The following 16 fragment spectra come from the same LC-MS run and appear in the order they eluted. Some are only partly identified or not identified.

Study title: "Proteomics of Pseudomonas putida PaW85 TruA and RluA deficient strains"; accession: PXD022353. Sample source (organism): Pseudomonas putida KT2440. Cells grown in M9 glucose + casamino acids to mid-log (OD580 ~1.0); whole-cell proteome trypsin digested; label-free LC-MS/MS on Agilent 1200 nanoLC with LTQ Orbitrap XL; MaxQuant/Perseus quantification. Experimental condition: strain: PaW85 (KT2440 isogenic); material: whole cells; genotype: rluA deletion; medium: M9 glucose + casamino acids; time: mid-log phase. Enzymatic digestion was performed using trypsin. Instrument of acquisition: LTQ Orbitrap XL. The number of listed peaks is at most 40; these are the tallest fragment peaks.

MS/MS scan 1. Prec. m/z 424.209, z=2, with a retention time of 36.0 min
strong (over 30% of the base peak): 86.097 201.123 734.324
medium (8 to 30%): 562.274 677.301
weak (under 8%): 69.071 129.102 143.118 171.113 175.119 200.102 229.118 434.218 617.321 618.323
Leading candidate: IGDQMQR (99%)
Explained intensity: 74%
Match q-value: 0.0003
Assigned peaks: 86.097 is immonium L/I | 143.118 is a2 | 171.113 is b2 | 175.119 is y1 | 434.218 is y3 | 562.274 is y4 | 677.301 is y5 | 734.324 is y6

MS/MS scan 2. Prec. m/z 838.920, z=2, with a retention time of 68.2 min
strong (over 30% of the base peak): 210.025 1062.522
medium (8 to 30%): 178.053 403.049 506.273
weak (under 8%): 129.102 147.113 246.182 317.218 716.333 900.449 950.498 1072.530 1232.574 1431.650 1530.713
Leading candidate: ARLEAETETAC(+57.02)QAVK (90%)
Explained intensity: 10%
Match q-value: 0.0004
Assigned peaks: 129.102 is y1-H2O | 147.113 is y1 | 246.182 is y2 | 317.218 is y3 | 716.333 is b13²⁺ | 900.449 is b8 | 1072.530 is b10 | 1232.574 is b11 | 1431.650 is b13 | 1530.713 is b14

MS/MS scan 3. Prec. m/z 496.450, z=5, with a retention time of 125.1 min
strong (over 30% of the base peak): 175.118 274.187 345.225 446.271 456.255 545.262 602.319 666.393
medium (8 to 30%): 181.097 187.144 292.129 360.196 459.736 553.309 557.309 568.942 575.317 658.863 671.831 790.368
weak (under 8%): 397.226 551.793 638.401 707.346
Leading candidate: YQADLKRPDFFHDAAQETAVR (90%)
Explained intensity: 50%
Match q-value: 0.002
Assigned peaks: 175.118 is y1 | 274.187 is y2 | 292.129 is b2 | 345.225 is y3 | 446.271 is y4 | 545.262 is b13³⁺ | 557.309 is y5-H2O | 568.942 is b14³⁺ | 575.317 is y5

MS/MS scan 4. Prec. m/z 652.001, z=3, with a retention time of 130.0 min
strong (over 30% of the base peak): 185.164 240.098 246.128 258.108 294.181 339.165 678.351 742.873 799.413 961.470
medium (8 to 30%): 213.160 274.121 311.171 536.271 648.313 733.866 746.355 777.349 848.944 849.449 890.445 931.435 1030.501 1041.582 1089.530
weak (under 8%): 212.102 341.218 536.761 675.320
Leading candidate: EQVLENAETYKQQVFK (90%)
Explained intensity: 62%
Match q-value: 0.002
Assigned peaks: 185.164 is int VL-CO | 213.160 is int VL | 240.098 is b2-H2O | 258.108 is b2 | 294.181 is y2 | 339.165 is b3-H2O | 341.218 is int QVL | 678.351 is y11²⁺ | 733.866 is y12-H2O²⁺ | 742.873 is y12²⁺ | 799.413 is y13²⁺ | 848.944 is y14²⁺ | 849.449 is y14²⁺+i

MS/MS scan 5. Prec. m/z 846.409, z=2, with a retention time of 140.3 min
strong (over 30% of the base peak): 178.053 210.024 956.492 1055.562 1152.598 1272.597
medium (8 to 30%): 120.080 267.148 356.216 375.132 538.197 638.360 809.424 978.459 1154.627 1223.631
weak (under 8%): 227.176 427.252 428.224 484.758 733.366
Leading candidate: MDQYVVFGNPIGHSK (90%)
Explained intensity: 29%
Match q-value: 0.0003
Assigned peaks: 120.080 is immonium F | 375.132 is b3 | 428.224 is y4 | 538.197 is b4 | 638.360 is y6 | 809.424 is y8 | 956.492 is y9 | 1055.562 is y10 | 1154.627 is y11

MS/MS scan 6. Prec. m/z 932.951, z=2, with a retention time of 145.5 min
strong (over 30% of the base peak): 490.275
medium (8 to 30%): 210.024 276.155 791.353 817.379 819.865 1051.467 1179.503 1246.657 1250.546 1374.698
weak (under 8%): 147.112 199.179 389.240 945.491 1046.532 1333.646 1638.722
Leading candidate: ILGPSFAQDDM(+15.99)ADVIEK (99%)
Explained intensity: 38%
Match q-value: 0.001
Assigned peaks: 147.112 is y1 | 199.179 is a2 | 276.155 is y2 | 389.240 is y3 | 791.353 is y14²⁺ | 819.865 is y15²⁺ | 1051.467 is y9 | 1179.503 is y10 | 1250.546 is y11 | 1638.722 is y15

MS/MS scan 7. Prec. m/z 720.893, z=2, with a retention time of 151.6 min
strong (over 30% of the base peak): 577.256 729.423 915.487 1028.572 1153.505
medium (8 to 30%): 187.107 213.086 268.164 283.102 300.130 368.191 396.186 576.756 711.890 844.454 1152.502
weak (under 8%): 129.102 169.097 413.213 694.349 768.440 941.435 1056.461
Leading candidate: QGNLLADPSSIGLR (90%)
Explained intensity: 59%
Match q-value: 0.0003
Assigned peaks: 213.086 is int DP | 283.102 is b3-NH3 | 300.130 is b3 | 396.186 is b4-NH3 | 413.213 is b4 | 694.349 is b7-H2O | 711.890 is p-H2O²⁺ | 729.423 is y7 | 844.454 is y8 | 915.487 is y9 | 1028.572 is y10

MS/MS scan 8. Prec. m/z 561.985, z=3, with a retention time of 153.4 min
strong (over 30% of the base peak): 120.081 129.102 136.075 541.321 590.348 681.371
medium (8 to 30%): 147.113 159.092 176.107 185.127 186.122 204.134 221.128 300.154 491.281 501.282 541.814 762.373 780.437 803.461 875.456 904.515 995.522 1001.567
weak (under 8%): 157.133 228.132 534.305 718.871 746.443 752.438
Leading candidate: TRYIFVTGGVVSSLGK (99%)
Explained intensity: 71%
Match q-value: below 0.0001
Assigned peaks: 120.081 is immonium F | 129.102 is y1-H2O | 136.075 is immonium Y | 147.113 is y1 | 186.122 is y2-H2O | 204.134 is y2 | 491.281 is y5 | 534.305 is b4 | 590.348 is y6 | 681.371 is b5 | 746.443 is y8 | 780.437 is b6 | 803.461 is y9 | 904.515 is y10 | 995.522 is b9

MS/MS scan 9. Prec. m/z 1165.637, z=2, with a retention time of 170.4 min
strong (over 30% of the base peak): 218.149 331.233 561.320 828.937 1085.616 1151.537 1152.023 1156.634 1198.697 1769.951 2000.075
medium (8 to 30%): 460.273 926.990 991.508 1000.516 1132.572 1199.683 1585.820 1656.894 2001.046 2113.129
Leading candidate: RPVVYSGGGVILGGGSEALTEIAK (90%)
Explained intensity: 85%
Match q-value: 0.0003
Assigned peaks: 218.149 is y2 | 331.233 is y3 | 460.273 is y4 | 561.320 is y5 | 828.937 is b18²⁺ | 926.990 is b20-H2O²⁺ | 991.508 is b21-H2O²⁺ | 1000.516 is b21²⁺ | 1085.616 is b11 | 1132.572 is y12 | 1156.634 is p-H2O²⁺ | 1198.697 is b12 | 1585.820 is b17 | 1656.894 is b18 | 1769.951 is b19 | 2000.075 is b21 | 2113.129 is b22

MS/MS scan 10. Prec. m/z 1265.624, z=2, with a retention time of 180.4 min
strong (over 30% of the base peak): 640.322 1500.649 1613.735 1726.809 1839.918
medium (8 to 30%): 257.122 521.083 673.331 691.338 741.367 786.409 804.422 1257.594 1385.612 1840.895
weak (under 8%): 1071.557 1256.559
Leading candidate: SFQQSLILIDEC(+57.02)QNLTPHQMK (90%)
Explained intensity: 90%
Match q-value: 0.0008
Assigned peaks: 257.122 is int QQ | 640.322 is y5 | 673.331 is b6-H2O | 691.338 is b6 | 741.367 is y6 | 786.409 is b7-H2O | 804.422 is b7 | 1385.612 is y11 | 1500.649 is y12 | 1613.735 is y13 | 1726.809 is y14 | 1839.918 is y15

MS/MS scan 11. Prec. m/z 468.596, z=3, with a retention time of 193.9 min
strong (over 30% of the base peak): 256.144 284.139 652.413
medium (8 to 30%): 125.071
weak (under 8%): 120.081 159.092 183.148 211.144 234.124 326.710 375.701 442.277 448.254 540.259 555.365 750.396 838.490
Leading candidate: QVIEIAPLAYMR (60%)
Assigned peaks: 375.701 is y6²⁺ | 540.259 is y4 | 750.396 is y6

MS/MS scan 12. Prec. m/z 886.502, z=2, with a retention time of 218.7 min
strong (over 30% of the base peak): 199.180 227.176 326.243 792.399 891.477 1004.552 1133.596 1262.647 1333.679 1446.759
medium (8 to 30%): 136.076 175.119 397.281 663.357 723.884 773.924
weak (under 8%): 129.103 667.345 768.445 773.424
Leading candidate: LLVLAEELVESC(+57.02)LKR (99%)
Explained intensity: 96%
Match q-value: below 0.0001
Assigned peaks: 175.119 is y1 | 199.180 is a2 | 227.176 is b2 | 326.243 is b3 | 397.281 is int LVLA | 663.357 is y5 | 667.345 is y11²⁺ | 723.884 is y12²⁺ | 768.445 is b7 | 773.424 is y13²⁺ | 792.399 is y6 | 891.477 is y7 | 1004.552 is y8 | 1133.596 is y9 | 1262.647 is y10 | 1333.679 is y11 | 1446.759 is y12

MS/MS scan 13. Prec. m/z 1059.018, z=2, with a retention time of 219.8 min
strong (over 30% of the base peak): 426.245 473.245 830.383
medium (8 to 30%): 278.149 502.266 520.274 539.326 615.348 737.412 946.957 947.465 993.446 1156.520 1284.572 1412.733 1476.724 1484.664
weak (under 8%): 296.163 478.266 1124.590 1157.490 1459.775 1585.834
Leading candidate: (-17.03)-QLPPTLSLQYYPMEPNSR (90%)
Explained intensity: 58%
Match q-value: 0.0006
Assigned peaks: 473.245 is y4 | 502.266 is b5-H2O | 520.274 is b5 | 615.348 is b6-H2O | 830.383 is y7 | 946.957 is y16²⁺ | 947.465 is y16²⁺+i | 993.446 is y8 | 1124.590 is b10 | 1156.520 is y9 | 1284.572 is y10 | 1484.664 is y12

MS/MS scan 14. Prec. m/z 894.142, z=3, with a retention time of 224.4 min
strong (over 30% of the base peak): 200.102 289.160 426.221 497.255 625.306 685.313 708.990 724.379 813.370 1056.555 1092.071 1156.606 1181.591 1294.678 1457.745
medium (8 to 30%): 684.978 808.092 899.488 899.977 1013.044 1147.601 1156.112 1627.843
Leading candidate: VAAQQASGGLGLGLYISEQIVQAHGGR (99%)
Explained intensity: 79%
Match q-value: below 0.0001
Assigned peaks: 200.102 is int AQ | 289.160 is y3 | 426.221 is y4 | 497.255 is y5 | 625.306 is y6 | 724.379 is y7 | 899.488 is y17²⁺ | 1013.044 is y20²⁺ | 1056.555 is y21²⁺ | 1092.071 is y22²⁺ | 1147.601 is y23-NH3²⁺ | 1156.112 is y23²⁺ | 1181.591 is y11 | 1294.678 is y12 | 1457.745 is y13 | 1627.843 is y15

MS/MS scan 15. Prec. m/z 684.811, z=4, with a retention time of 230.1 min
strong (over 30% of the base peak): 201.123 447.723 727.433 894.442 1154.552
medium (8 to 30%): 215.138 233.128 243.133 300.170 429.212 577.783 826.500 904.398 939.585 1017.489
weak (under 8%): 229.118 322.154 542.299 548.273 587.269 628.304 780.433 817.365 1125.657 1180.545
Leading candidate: DLGSDVVMIFDEC(+57.02)TPYPAEHDVAR (90%)
Explained intensity: 51%
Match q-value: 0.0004
Assigned peaks: 201.123 is a2 | 229.118 is b2 | 429.212 is int PYPA | 447.723 is y8²⁺ | 577.783 is y10²⁺ | 587.269 is b6 | 628.304 is y11²⁺ | 817.365 is b8 | 894.442 is y8 | 1154.552 is y10

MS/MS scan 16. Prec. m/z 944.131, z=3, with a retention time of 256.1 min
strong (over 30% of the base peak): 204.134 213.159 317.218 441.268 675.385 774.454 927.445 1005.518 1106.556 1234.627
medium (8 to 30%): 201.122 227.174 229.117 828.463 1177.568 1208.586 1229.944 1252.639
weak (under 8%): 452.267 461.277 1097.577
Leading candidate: VIIDIGYNSSDVGFDGATC(+57.02)AVMNIIGK picked at isotope +1 (85%) or VIIDIGYDSSDVGFDGATC(+57.02)AVMNIIGK (5%)
Different peptides fit this precursor.
Explained intensity: 78%
Assigned peaks (best match): 201.122 is int ID-CO | 204.134 is y2 | 213.159 is b2 | 227.174 is int II | 229.117 is int ID | 317.218 is y3 | 441.268 is b4 | 675.385 is y6 | 828.463 is y8-NH3 | 1005.518 is y9 | 1106.556 is y10 | 1177.568 is b11 | 1234.627 is y12